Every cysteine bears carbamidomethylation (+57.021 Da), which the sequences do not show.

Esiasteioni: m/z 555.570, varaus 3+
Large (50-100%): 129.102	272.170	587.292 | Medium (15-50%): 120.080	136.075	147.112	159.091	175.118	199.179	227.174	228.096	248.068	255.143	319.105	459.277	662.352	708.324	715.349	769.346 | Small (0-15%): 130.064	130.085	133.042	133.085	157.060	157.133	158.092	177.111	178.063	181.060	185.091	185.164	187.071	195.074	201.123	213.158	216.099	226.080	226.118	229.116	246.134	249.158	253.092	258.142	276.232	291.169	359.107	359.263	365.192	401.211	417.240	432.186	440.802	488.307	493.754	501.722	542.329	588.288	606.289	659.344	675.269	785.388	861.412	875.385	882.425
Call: SCALDQNCQWEPR with an M+1 precursor
Conf.: good
Mods: only the fixed ones; Theoretical neutral mass: 1662.6879 Da; Explained intensity: 39%; Protein's organism: Homo sapiens; Precursor neutral mass: 1663.688 Da (M+1 peak)
Peaks accounted for: {"133.042": "Imm-C(cam)", "158.092": "y(1)-NH3+", "159.091": "Imm-W", "175.118": "y(1)+", "248.068": "b(2)+", "255.143": "y(2)-NH3+", "272.170": "y(2)+", "319.105": "b(3)+", "401.211": "y(3)+", "432.186": "b(4)+", "587.292": "y(4)+", "675.269": "b(6)+", "715.349": "y(5)+", "875.385": "y(6)+"}

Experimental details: The material is from Homo sapiens. Sample details: material: urine; method: MStern blot, Q Exactive, 75 min gradient, DDA. Enzyme used for proteolysis: trypsin. Ions fragmented via HCD.